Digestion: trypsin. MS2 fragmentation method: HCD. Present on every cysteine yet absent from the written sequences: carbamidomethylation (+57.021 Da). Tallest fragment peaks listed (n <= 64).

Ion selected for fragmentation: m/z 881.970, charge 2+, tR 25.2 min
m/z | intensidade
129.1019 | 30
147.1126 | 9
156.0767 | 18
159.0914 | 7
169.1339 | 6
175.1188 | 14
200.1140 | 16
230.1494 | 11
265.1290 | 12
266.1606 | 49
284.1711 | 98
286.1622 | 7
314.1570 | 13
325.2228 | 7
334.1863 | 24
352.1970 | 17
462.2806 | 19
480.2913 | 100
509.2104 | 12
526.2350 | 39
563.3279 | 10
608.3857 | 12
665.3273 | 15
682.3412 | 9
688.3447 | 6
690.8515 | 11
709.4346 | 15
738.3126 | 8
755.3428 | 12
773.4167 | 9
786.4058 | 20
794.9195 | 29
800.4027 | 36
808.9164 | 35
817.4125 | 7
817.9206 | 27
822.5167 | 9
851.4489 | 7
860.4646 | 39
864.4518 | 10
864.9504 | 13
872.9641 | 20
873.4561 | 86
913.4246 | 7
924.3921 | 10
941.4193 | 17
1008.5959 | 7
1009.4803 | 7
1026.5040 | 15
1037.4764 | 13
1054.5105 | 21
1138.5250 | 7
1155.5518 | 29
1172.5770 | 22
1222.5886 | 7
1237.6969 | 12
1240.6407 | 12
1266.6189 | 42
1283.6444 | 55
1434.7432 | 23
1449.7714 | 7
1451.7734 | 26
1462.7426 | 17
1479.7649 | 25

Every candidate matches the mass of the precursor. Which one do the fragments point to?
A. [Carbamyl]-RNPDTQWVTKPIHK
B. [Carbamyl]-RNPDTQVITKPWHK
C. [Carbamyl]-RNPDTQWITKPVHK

C = [Carbamyl]-RNPDTQWITKPVHK.

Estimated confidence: 99%
Assigned peaks:
129.1019: y1-H2O
147.1126: y1
159.0914: Imm-W
200.1140: b1
230.1494: int(TK)
266.1606: y2-H2O
284.1711: y2
286.1622: a2
314.1570: b2
325.2228: int(KPV)
334.1863: int(PVH)
462.2806: y4-H2O
480.2913: y4
509.2104: b4-NH3
526.2350: b4
608.3857: y5
682.3412: b11-NH3++
690.8515: b11++
709.4346: y6
738.3126: b6-NH3
755.3428: b6
773.4167: y13-H2O++
800.4027: b13-NH3++
808.9164: b13++
822.5167: y7
872.9641: prec-H2O++
873.4561: prec-NH3++
913.4246: a7
924.3921: b7-NH3
941.4193: b7
1008.5959: y8
1026.5040: a8
1037.4764: b8-NH3
1054.5105: b8
1138.5250: b9-NH3
1155.5518: b9
1237.6969: y10
1266.6189: b10-NH3
1283.6444: b10
1449.7714: y12
1451.7734: a12
1462.7426: b12-NH3
1479.7649: b12